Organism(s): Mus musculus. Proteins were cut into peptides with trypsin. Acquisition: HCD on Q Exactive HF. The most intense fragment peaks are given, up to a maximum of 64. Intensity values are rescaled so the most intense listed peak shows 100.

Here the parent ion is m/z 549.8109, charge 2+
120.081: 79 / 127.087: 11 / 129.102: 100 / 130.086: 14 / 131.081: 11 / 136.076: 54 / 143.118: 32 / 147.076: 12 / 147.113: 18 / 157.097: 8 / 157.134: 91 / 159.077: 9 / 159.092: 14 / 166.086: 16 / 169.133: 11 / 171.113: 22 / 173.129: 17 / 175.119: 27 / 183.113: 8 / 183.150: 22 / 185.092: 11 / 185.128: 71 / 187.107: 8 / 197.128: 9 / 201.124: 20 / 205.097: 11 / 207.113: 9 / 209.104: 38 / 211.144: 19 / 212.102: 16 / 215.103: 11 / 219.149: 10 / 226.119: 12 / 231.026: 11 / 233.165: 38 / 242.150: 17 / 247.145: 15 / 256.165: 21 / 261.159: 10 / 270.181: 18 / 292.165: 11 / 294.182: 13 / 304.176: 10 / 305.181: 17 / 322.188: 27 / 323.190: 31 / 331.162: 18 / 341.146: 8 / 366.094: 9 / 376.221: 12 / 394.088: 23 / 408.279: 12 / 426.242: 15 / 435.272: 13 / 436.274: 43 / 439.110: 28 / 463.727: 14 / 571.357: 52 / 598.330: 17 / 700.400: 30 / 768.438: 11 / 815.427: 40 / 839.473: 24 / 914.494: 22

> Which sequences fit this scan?
ALVDEPVSIR (confidence 0.99)

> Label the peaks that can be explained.
157.134 a2, 175.119 y1, 185.128 b2, 571.357 y5, 700.400 y6, 815.427 y7, 914.494 y8

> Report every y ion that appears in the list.
y1, y5, y6, y7 and y8.

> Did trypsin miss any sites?
Missed sites: 0.

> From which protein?
Acyl-coenzyme A amino acid N-acyltransferase 1 (Acnat1, A2AKK5), residues 12 to 21 (shared; other genes: 1).

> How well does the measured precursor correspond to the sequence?
The deviation from the calculated m/z of 549.8113 is -0.8 ppm.